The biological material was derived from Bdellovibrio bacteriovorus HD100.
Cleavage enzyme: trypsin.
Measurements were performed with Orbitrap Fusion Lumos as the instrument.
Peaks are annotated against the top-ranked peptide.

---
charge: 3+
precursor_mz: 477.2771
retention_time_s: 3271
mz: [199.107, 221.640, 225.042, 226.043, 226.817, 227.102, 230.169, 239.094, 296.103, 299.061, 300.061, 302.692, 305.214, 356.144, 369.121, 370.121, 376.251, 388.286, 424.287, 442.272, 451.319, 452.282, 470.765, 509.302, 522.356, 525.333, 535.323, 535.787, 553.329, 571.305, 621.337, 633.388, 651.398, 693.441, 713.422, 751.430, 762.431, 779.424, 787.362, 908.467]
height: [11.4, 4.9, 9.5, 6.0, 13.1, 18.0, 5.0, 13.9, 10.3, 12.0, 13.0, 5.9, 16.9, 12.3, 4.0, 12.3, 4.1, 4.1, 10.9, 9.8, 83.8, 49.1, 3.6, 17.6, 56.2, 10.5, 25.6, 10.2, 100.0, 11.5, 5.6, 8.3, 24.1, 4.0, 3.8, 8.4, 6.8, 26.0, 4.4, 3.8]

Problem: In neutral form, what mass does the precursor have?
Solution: 1428.809 Da, where the mass equals 3 times (m/z − 1.00728).

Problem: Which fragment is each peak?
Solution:
* 199.107 = internal TP
* 227.102 = internal PE
* 305.214 = cleaved tag
* 356.144 = internal PEE
* 424.287 = a1
* 451.319 = y1
* 452.282 = b1
* 522.356 = y2
* 525.333 = a2
* 535.323 = b2-H2O
* 553.329 = b2
* 633.388 = y3-H2O
* 651.398 = y3
* 751.430 = a4
* 762.431 = y4-H2O
* 779.424 = b4
* 908.467 = b5

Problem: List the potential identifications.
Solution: [TMTpro]-FTPEEAK[TMTpro] (secure, 98%)